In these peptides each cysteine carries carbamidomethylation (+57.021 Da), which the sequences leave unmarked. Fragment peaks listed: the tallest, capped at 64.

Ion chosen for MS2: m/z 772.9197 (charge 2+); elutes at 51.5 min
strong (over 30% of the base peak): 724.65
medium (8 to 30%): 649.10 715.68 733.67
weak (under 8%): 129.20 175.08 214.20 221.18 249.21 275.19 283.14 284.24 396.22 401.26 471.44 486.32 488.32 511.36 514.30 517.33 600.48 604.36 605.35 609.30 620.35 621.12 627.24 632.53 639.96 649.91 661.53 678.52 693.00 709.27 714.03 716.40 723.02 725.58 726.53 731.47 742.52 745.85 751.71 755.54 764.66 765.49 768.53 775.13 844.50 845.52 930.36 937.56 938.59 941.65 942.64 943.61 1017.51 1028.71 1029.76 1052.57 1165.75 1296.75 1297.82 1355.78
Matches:
1. TFGPNSPIVDIEKK, 0.90
Modified residues: none
Precursor error: +0.2 ppm
Bonds covered: 3 of 13
Annotation: 844.50 (y7), 941.65 (y8), 649.10 (y12++), 604.36 (b6), 129.20 (y1-H2O), 221.18 (a2), 605.35 (b6 M+1), 845.52 (y7 M+1)

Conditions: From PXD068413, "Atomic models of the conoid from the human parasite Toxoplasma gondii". The sample originates from Toxoplasma gondii. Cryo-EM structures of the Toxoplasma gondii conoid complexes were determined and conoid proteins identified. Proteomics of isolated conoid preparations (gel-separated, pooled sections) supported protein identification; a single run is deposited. The enzyme used for digestion was trypsin. The peptides were measured on Orbitrap Eclipse. Expect fragment mass errors of up to 0.5 m/z.